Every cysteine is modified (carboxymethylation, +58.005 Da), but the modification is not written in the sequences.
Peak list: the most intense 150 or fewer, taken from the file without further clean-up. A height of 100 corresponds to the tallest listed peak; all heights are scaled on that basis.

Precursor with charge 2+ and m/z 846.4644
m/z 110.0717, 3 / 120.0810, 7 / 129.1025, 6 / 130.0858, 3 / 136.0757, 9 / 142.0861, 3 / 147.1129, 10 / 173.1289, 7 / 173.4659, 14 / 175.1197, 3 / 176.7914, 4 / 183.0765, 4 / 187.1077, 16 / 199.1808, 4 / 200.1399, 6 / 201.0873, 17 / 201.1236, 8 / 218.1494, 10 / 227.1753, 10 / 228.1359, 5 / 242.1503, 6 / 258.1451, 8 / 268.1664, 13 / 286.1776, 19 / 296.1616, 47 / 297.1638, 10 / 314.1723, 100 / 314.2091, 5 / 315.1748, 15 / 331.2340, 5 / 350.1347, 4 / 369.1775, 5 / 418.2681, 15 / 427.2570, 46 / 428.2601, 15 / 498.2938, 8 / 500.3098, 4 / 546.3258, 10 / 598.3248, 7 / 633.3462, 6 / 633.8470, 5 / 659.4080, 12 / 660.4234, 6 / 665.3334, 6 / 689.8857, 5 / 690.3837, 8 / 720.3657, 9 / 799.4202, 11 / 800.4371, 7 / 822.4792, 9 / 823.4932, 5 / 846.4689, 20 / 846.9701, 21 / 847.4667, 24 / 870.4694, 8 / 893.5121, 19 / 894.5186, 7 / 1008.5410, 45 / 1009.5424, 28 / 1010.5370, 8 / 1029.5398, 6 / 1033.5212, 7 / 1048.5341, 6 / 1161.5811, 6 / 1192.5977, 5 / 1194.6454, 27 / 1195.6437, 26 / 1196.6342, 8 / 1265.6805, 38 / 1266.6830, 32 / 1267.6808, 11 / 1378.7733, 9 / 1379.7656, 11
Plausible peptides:
1. ASLLAK[Succinyl]DAYLQSLAK - strong
Mods: succinylation on K6 | Elemental formula: C76H126N18O25 | Calculated mass: 1690.9142 Da | Precursor error: +0.1 ppm | Share of listed intensity explained: 33% | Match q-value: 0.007 | Source protein: Surfeit locus protein 6 (SURF6, O75683) | Protein positions: 2-16 | Protein's organism: Homo sapiens | Order not shown by the fragments: A1-K6
Peak identities: y1-H2O 129.1025, y1-NH3 130.0858, imm(Y) 136.0757, y1 147.1129, y2-H2O 200.1399, y2-NH3 201.1236, y2 218.1494, y3-NH3 314.2091, y3 331.2340, int. DAY 350.1347, y4 418.2681, y5 546.3258, y6 659.4080, b7 799.4202, y7 822.4792, prec++ 846.4689, prec++ isotope 846.9701, prec++ 2nd isotope 847.4667, b8 870.4694, y8 893.5121, y8 isotope 894.5186, y9 1008.5410, y9 isotope 1009.5424, y9 2nd isotope 1010.5370, b9 1033.5212

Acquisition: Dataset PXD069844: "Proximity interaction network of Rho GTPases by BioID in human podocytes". The sample under study is from Homo sapiens. Recorded for this sample: material: immortalized podocytes, streptavidin pulldown; treatment: BioID bait Rac1; genotype: nucleotide-free mutant. The proteins underwent trypsin digestion. Instrument: Orbitrap Fusion.